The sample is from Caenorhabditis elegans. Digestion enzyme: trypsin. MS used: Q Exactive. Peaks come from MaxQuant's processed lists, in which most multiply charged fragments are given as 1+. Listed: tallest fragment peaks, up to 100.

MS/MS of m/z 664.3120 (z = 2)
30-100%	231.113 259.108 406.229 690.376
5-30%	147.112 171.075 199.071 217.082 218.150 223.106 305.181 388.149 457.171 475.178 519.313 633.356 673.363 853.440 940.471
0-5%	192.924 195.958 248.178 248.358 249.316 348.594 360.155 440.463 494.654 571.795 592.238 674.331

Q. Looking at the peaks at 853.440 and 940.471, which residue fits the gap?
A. They sit 87.031 apart, and that matches serine (S) (residue mass 87.032).

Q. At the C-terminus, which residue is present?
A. It is lysine (K).

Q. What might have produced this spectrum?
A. (-17.03)-QFESYGNITSAK
ID confidence: 99%

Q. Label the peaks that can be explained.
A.
y1 147.11
y2 218.15
y3 305.18
y4 406.23
y5 519.31
y6 633.36
y7 690.38
y8 853.44
y9 940.47
b2 259.11
b3 388.15
b4 475.18
b4-H2O 457.17
a2 231.11
a3 360.16
int. ES-H2O 199.07
int. ES 217.08